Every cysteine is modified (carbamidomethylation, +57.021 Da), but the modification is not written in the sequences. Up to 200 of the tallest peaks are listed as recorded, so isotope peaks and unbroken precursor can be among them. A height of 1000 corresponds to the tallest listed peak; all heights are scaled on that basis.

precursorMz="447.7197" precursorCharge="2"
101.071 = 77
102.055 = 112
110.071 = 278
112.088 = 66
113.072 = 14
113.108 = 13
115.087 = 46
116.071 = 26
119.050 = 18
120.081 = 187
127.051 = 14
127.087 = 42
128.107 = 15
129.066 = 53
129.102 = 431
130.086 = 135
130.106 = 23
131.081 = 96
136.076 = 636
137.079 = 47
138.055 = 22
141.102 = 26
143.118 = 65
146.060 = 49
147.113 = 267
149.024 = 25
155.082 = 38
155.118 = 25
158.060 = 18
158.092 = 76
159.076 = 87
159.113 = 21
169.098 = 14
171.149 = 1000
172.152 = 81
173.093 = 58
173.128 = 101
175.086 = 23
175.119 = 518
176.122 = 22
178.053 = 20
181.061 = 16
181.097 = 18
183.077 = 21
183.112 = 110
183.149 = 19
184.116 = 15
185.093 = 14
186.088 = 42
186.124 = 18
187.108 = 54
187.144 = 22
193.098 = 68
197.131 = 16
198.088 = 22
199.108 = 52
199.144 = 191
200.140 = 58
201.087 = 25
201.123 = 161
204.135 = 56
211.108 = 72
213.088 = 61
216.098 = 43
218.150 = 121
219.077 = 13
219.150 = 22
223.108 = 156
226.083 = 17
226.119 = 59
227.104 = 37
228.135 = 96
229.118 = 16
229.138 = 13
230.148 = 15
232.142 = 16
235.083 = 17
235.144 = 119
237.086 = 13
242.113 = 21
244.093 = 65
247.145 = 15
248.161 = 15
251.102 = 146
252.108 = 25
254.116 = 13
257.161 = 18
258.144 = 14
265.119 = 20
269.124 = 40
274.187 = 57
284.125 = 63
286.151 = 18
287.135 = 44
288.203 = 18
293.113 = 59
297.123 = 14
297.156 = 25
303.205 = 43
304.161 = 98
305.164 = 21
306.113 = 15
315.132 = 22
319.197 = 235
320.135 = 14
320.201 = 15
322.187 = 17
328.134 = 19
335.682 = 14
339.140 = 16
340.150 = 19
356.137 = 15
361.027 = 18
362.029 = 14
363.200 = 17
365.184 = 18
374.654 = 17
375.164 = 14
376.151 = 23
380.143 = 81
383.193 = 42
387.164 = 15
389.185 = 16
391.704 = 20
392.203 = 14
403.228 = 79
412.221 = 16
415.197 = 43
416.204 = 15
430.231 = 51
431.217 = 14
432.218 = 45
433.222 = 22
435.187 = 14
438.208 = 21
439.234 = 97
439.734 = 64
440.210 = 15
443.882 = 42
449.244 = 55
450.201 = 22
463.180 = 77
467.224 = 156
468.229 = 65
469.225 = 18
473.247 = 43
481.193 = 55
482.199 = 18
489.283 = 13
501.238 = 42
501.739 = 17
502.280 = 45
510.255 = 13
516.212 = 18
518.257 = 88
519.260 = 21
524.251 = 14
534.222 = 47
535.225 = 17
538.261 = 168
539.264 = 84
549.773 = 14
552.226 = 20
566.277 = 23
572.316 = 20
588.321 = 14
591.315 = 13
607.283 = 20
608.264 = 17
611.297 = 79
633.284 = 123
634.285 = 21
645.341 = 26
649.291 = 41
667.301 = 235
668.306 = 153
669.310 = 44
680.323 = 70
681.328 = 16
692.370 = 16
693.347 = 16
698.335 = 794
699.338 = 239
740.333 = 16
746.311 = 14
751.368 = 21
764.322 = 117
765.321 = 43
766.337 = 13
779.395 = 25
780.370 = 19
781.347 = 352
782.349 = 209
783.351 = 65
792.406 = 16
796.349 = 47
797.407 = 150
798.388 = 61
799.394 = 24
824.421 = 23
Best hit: INEAYER [99%]
Calculated mass: 893.4243 Da | Error: +0.6 ppm | Bonds covered: 6 of 6 | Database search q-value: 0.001
Peak labels: 175.119 = y1 +R | 304.161 = y2 +E | 467.224 = y3 +Y | 538.261 = y4 +A | 667.301 = y5 +E | 781.347 = y6 +N | 228.135 = b2 +IN | 158.092 = y1-NH3 | 286.151 = y2-H2O | 287.135 = y2-NH3 | 450.201 = y3-NH3 | 649.291 = y5-H2O | 764.322 = y6-NH3 | 211.108 = b2-NH3 | 340.150 = b3-NH3 | 200.140 = a2 | 315.132 = internal NEA | 102.055 = Imm-E | 112.088 = Imm-R-NH3 | 136.076 = Imm-Y | 137.079 = Imm-Y M+1 | 176.122 = y1 M+1 | 229.138 = b2 M+1 | 305.164 = y2 M+1 | 468.229 = y3 M+1 | 539.264 = y4 M+1 | 668.306 = y5 M+1 | 669.310 = y5 M+2 | 765.321 = y6-NH3 M+1 | 782.349 = y6 M+1 | 783.351 = y6 M+2

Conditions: The specimen is from Nicotiana benthamiana. The sample: material: leaf GFP affinity capture eluate; extract: GFP-Trap pull-down, in-gel trypsin digest. The peptides come from proteins digested with trypsin. Run on Q Exactive.